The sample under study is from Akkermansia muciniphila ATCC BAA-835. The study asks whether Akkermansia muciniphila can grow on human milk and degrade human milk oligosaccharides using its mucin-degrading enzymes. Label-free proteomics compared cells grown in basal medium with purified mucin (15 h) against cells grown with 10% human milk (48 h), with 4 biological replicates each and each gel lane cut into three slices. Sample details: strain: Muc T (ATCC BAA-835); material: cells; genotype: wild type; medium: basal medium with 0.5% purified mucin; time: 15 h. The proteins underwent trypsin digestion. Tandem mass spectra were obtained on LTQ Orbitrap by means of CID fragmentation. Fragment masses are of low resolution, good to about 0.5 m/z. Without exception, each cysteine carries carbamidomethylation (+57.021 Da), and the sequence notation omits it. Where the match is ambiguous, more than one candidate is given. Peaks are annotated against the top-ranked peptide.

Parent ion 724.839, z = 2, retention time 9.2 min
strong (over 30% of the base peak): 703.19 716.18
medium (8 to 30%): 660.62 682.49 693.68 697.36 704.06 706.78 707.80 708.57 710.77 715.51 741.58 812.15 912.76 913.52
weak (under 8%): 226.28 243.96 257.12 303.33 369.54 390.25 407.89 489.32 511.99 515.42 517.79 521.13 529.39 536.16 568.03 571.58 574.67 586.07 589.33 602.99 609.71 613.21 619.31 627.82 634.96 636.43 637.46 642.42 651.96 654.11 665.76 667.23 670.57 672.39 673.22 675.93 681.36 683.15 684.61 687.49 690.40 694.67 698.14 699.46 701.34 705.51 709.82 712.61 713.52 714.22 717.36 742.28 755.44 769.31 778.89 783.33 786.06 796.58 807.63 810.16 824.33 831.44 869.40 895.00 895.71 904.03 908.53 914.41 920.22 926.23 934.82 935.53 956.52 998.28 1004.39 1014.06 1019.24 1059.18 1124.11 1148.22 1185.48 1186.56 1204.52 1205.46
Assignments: 529.39 (y4), 741.58 (y6), 913.52 (y8), 660.62 (y11^2+), 637.46 (b5), 708.57 (b6), 1204.52 (b10), 390.25 (b3-H2O), 619.31 (b5-H2O), 690.40 (b6-H2O), 716.18 (precursor-H2O^2+), 1205.46 (b10 13C)
Best match: EYDKTAPDRQPE (confident, 99%)
Modified residues: none
Theoretical neutral mass: 1447.6579 Da
Cleavages seen: 6 of 11
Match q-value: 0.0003
Source protein: Sulfatase (Amuc_1182, B2URC2)
Taxon: Akkermansia muciniphila
Order not fixed by the main ion series: Y2-K4, P7-D8, R9-Q10, P11-E12